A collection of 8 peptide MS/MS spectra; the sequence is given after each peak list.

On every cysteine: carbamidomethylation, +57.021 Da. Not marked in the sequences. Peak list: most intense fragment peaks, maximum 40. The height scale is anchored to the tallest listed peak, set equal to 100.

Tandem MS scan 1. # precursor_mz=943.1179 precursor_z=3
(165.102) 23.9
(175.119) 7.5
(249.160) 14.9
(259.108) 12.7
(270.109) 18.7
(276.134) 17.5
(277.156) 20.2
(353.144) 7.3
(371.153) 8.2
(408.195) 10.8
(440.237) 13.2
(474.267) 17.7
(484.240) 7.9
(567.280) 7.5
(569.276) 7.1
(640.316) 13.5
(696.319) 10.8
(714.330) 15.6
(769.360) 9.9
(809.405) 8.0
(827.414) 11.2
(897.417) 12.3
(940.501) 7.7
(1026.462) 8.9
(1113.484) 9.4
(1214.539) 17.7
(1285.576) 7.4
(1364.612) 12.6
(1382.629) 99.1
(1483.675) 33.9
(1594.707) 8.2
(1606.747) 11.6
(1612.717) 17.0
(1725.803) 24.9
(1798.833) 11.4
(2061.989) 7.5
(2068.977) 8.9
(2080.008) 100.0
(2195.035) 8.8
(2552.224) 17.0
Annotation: 175.12 -> y1, 440.24 -> y3, 569.28 -> y4, 640.32 -> y5, 769.36 -> y6, 897.42 -> y7, 1026.46 -> y8, 1113.48 -> y9, 1214.54 -> y10, 1285.58 -> y11, 1382.63 -> y12, 1483.68 -> y13, 1612.72 -> y14, 1725.80 -> y15, 2068.98 -> y18, 2552.22 -> y23, 276.13 -> b2, 1364.61 -> y12-H2O, 1594.71 -> y14-H2O, 259.11 -> b2-NH3, 270.11 -> int. PGD, 371.15 -> int. PGDT, 484.24 -> int. PGDTL
Putative peptide: FQPGDTLTEILETPATSEQEAEHQR, 99%
Precursor error: +0.4 ppm
Matched intensity: 57%
Order not shown by the fragments: F1-Q2, P3-L7, T8-I10, H23-Q24

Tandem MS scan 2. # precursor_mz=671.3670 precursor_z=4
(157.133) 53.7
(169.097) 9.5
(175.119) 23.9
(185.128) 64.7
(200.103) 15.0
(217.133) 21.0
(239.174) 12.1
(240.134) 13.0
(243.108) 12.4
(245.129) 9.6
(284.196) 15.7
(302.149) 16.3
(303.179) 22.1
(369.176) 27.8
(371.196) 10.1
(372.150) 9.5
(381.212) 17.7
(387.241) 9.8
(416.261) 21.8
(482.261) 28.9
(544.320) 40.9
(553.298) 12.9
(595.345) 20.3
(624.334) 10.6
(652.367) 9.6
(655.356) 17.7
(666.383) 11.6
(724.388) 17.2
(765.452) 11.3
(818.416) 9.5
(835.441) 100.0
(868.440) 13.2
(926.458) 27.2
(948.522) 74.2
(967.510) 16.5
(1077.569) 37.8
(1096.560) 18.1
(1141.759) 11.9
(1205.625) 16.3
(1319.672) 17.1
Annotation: 175.12 -> y1, 303.18 -> y2, 416.26 -> y3, 544.32 -> y4, 835.44 -> y6, 948.52 -> y7, 1077.57 -> y8, 1205.63 -> y9, 1319.67 -> y10, 185.13 -> b2, 284.20 -> b3, 652.37 -> b7, 765.45 -> b8, 655.36 -> y5-NH3, 818.42 -> y6-NH3, 157.13 -> a2, 169.10 -> int. PA, 240.13 -> int. PAA, 243.11 -> int. NQ, 369.18 -> int. PAAE, 372.15 -> int. NQE, 482.26 -> int. PAAEL, 595.35 -> int. PAAELL
Putative peptide: ALVPAAELLESGVINQELYQQLQR, 99%
Precursor error: +0.0 ppm
Matched intensity: 72%
Order not shown by the fragments: A1-L2, P4-E7, L9-I14, Y19-Q20

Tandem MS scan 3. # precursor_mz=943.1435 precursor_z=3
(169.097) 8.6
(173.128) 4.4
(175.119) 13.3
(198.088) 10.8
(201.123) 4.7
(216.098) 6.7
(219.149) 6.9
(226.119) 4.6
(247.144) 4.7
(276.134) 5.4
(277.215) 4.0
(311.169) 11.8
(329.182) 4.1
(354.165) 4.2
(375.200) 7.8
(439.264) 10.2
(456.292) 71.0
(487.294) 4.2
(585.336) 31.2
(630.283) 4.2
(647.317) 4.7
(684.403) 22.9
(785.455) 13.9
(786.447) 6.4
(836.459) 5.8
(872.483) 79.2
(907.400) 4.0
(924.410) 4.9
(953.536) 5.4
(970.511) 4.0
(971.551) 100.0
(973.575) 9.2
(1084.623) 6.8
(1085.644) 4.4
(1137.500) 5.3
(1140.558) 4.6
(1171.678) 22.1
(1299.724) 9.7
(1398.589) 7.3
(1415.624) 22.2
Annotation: 175.12 -> y1, 456.29 -> y4, 585.34 -> y5, 684.40 -> y6, 785.46 -> y7, 872.48 -> y8, 971.55 -> y9, 1171.68 -> y11, 1299.72 -> y12, 247.14 -> b2, 375.20 -> b3, 647.32 -> b6, 1415.62 -> b12, 439.26 -> y4-NH3, 953.54 -> y9-H2O, 630.28 -> b6-NH3, 907.40 -> b8-NH3, 1398.59 -> b12-NH3, 219.15 -> a2, 169.10 -> int. PA, 173.13 -> int. SI-CO, 198.09 -> int. QS-H2O, 201.12 -> int. SI, 216.10 -> int. QS, 276.13 -> int. FQ, 311.17 -> int. IQS-H2O, 329.18 -> int. IQS
Putative peptide: VFQSNANYTENFIQSIVSTVEPALR, 99%
Precursor error: -3.6 ppm
Matched intensity: 88%
Taxon: Cricetulus griseus
Order not shown by the fragments: V1-F2, S4-A6, N7-F12, S15-I16, P22-L24

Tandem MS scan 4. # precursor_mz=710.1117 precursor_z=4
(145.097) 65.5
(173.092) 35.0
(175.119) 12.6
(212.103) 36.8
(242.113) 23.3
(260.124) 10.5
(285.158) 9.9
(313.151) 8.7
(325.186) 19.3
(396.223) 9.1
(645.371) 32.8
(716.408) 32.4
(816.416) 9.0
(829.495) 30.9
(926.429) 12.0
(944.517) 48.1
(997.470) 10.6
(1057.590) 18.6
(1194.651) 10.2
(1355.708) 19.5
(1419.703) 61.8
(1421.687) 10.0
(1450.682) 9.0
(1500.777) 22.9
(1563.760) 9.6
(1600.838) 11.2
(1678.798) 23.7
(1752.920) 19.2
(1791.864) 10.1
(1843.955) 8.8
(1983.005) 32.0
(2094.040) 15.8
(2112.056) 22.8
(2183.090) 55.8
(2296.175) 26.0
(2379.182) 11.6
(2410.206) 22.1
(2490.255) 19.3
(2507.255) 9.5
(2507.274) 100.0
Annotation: 645.37 -> y6, 716.41 -> y7, 829.50 -> y8, 944.52 -> y9, 1057.59 -> y10, 1194.65 -> y11, 1752.92 -> y16, 1983.01 -> y18, 2112.06 -> y19, 2183.09 -> y20, 2296.18 -> y21, 2410.21 -> y22, 2507.27 -> y23, 173.09 -> b2, 260.12 -> b3, 2094.04 -> y19-H2O, 2490.26 -> y23-NH3, 242.11 -> b3-H2O, 313.15 -> b4-H2O, 145.10 -> a2, 212.10 -> int. PN, 325.19 -> int. PNL, 396.22 -> int. APNL
Putative peptide: TASAPNLAETEKETAEHLDLAGTSRPK, 99%
Precursor error: -0.9 ppm
Matched intensity: 73%
Taxon: Cricetulus griseus
Order not shown by the fragments: T1-A2, T10-E11, K12-E16, G22-K27

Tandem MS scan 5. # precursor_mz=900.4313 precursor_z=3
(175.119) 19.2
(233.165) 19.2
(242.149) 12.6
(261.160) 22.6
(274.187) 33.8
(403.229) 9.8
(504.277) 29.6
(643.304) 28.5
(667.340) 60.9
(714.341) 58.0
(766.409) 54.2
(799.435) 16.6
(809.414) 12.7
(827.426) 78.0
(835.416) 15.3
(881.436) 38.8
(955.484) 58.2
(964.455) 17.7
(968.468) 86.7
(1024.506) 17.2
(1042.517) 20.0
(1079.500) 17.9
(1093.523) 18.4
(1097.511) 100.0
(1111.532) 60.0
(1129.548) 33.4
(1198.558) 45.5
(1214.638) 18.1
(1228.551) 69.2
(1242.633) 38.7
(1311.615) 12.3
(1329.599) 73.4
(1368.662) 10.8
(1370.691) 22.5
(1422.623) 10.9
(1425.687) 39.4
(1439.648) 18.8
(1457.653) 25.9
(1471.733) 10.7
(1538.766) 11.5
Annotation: 175.12 -> y1, 274.19 -> y2, 403.23 -> y3, 504.28 -> y4, 667.34 -> y5, 766.41 -> y6, 881.44 -> y7, 968.47 -> y8, 1097.51 -> y9, 1228.55 -> y10, 1329.60 -> y11, 1457.65 -> y12, 1093.52 -> y19(2+), 643.30 -> b5, 714.34 -> b6, 827.43 -> b7, 955.48 -> b8, 1042.52 -> b9, 1129.55 -> b10, 1242.63 -> b11, 1370.69 -> b12, 1471.73 -> b13, 1079.50 -> y9-H2O, 1439.65 -> y12-H2O, 1198.56 -> y21-H2O(2+), 809.41 -> b7-H2O, 1024.51 -> b9-H2O, 1111.53 -> b10-H2O, 799.44 -> a7, 1214.64 -> a11, 242.15 -> int. LQ
Putative peptide: ERDIEALQSSLQTMESDVYTEVR, 99%
Precursor error: -1.3 ppm
Matched intensity: 88%
Order not shown by the fragments: E1-I4

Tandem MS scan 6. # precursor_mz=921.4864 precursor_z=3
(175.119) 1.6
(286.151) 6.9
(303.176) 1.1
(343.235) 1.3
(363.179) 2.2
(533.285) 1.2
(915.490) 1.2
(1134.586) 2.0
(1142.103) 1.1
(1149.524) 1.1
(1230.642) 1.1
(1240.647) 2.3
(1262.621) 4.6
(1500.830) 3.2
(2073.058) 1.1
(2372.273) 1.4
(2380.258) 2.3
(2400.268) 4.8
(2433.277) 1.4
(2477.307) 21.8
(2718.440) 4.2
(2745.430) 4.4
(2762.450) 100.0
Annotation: 175.12 -> y1, 363.18 -> y3, 1262.62 -> y12, 2073.06 -> y21, 1142.10 -> y23(2+), 2380.26 -> y24, 2477.31 -> y25, 286.15 -> b2, 1134.59 -> b12, 1500.83 -> b15, 2400.27 -> b24, 1230.64 -> y25-NH3(2+), 2372.27 -> a24, 915.49 -> precursor-H2O(3+), 2762.45 -> precursor
Putative peptide: [Acetyl]-SRPPPLGATSGAPLRPATVLGTMEMGR, 90%
Precursor error: +0.2 ppm
Matched intensity: 90%
Order not shown by the fragments: S1-R2, P5-L6, G7-A12, P13-R15, P16-E24, M25-G26

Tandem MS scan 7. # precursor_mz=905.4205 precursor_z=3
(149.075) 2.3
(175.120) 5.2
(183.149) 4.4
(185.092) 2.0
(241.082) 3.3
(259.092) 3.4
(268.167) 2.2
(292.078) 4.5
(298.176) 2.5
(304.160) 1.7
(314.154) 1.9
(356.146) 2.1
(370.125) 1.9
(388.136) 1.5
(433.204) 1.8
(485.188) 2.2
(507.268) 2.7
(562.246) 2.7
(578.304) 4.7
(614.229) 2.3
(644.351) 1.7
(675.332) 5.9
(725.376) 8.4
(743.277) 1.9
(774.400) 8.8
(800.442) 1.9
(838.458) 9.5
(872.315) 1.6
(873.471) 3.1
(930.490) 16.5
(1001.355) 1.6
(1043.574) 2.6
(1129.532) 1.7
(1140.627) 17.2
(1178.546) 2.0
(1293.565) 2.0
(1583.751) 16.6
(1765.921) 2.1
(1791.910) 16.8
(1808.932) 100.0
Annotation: 175.12 -> y1, 304.16 -> y2, 433.20 -> y3, 562.25 -> y4, 675.33 -> y5, 774.40 -> y6, 873.47 -> y7, 930.49 -> y8, 1043.57 -> y9, 1140.63 -> y10, 185.09 -> b2-H2O, 298.18 -> b3-H2O, 268.17 -> int. PIG, 356.15 -> int. PEE, 370.13 -> int. EEE-H2O, 388.14 -> int. EEE, 485.19 -> int. PEEE, 614.23 -> int. PEEEE, 743.28 -> int. PEEEEE
Putative peptide: TTIPEEEEEEEEEPIGVVIEEER, 90%
Precursor error: +2.0 ppm
Matched intensity: 30%
Order not shown by the fragments: T1-E13

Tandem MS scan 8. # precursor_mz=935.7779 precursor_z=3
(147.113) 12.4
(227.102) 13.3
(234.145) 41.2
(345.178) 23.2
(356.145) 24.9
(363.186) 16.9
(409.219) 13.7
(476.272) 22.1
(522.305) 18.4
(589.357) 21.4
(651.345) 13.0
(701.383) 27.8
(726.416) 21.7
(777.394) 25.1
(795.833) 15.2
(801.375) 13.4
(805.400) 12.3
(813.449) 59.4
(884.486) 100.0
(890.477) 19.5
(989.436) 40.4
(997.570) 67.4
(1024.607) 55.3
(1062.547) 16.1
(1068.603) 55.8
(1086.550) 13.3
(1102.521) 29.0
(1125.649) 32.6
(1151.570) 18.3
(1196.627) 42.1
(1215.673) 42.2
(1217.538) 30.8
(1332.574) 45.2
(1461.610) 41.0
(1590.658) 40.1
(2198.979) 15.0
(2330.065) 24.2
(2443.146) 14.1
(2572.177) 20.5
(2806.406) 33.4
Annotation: 147.11 -> y1, 234.15 -> y2, 363.19 -> y3, 476.27 -> y4, 589.36 -> y5, 726.42 -> y6, 813.45 -> y7, 884.49 -> y8, 997.57 -> y9, 1068.60 -> y10, 1215.67 -> y11, 801.38 -> b7, 989.44 -> b9, 1102.52 -> b10, 1217.54 -> b11, 1332.57 -> b12, 1461.61 -> b13, 1590.66 -> b14, 795.83 -> b14(2+), 2330.07 -> b21, 2443.15 -> b22, 2572.18 -> b23, 345.18 -> y3-H2O, 2198.98 -> b20-H2O, 409.22 -> int. LASH
Putative peptide: LSDVDRDGMLDDEEFALASHLIESK, 99%
Precursor error: -2.0 ppm
Matched intensity: 69%
Order not shown by the fragments: L1-D7, G8-M9

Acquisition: Species sampled: Cricetulus griseus. The proteins had been digested by trypsin. The spectra were recorded on Q Exactive HF. The peak lists were processed by MaxQuant, which moves fragments of known charge to their 1+ m/z.